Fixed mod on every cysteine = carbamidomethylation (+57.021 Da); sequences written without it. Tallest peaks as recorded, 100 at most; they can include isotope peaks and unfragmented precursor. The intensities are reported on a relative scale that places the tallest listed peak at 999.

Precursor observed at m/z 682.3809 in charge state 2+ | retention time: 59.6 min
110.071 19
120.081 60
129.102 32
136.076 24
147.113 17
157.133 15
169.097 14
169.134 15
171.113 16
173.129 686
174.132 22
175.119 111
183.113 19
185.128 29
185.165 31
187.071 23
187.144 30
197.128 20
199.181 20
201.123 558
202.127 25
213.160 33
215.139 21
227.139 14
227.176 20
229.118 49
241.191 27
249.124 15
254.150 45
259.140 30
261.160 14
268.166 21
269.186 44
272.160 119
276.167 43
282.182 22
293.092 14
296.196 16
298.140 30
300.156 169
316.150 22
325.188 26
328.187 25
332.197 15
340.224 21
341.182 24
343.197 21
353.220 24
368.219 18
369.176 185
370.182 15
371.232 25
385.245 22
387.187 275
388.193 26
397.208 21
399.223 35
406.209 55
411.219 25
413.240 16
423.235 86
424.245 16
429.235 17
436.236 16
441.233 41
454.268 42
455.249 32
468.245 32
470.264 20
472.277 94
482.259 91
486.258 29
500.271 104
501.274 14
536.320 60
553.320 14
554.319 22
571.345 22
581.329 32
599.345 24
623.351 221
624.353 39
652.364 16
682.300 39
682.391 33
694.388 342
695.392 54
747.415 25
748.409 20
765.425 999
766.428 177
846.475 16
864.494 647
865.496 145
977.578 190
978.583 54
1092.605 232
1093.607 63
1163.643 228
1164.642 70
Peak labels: y(1) +R 175.119, y(2) +T 276.167, y(3) +F 423.235, y(4) +I 536.320, y(5) +S 623.351, y(6) +A 694.388, y(7) +A 765.425, y(8) +V 864.494, y(9) +L 977.578, y(10) +D 1092.605, y(11) +A 1163.643, b(2) +SL 201.123, b(3) +A 272.160, b(4) +D 387.187, b(5) +L 500.271, b(6) +V 599.345, y(2)-17 259.140, y(3)-17 406.209, y(7)-18 747.415, b(2)-18 183.113, b(3)-18 254.150, b(4)-18 369.176, b(5)-18 482.259, b(6)-18 581.329, b(7)-18 652.364, a(2) 173.129, a(5) 472.277, a(6) 571.345, internal LA-28 157.133, internal VA 171.113, internal LA 185.128, internal LV-28 185.165, internal AD 187.071, internal LV 213.160, internal DL 229.118, internal FT 249.124, internal IF 261.160, internal LAD 300.156, internal DLV 328.187, internal AASI 343.197, internal ADLV 399.223, internal LADL 413.240, imm F 120.081, a(2) isotope 174.132, b(2) isotope 202.127, b(4)-18 isotope 370.182, b(4) isotope 388.193, b(5) isotope 501.274, y(5) isotope 624.353, y(6) isotope 695.392, y(7) isotope 766.428, y(8) isotope 865.496, y(9) isotope 978.583, y(10) isotope 1093.607, y(11) isotope 1164.642
Peptide: SLADLVAASIFTR
Confidence: 0.99
Next best: nothing close
Modified residues: none | Formula: C61H102N16O19 | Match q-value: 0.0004 | From protein: Elongation factor 1-gamma 1 (CAM1, P29547) | Position in protein: 159-171 | Taxon: Saccharomyces cerevisiae | Neutral mass: 1362.747 Da | Order not shown by the fragments: S1-L2

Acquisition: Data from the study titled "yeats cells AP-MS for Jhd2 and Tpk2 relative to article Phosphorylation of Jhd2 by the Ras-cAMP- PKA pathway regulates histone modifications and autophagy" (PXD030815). Organism(s): Saccharomyces cerevisiae. Recorded for this sample: material: affinity-purified protein complexes from cell lysate; medium: YPD rich medium; time: grown to OD600 1.0; extract: anti-FLAG or IgG bead affinity purification, on-bead trypsin digest. Digestion enzyme: trypsin. Mass spectrometer Q Exactive HF, fragmentation HCD.